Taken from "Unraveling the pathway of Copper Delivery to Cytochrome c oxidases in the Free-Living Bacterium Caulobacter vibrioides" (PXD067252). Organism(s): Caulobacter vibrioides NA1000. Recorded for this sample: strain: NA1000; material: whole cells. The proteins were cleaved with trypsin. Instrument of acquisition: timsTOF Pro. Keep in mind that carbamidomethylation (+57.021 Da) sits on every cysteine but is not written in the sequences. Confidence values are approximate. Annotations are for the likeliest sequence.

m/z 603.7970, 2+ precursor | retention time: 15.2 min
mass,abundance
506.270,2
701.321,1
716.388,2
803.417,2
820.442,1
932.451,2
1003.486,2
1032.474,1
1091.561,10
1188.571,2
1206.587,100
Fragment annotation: 506.270 (y4), 820.442 (y7), 1091.561 (y10), 701.321 (b7), 1032.474 (b10), 716.388 (y6-NH3), 803.417 (y7-NH3), 932.451 (y8-NH3), 1003.486 (y9-NH3), 1206.587 (prec)
Rank 1: DAAESARPYAR
Match confidence: probable
Calculated monoisotopic mass: 1205.5789 Da
Precursor error: +0.5 ppm
Protein's organism: Caulobacter vibrioides
Neutral mass: 1205.579 Da
Specificity: one end was not made by the enzyme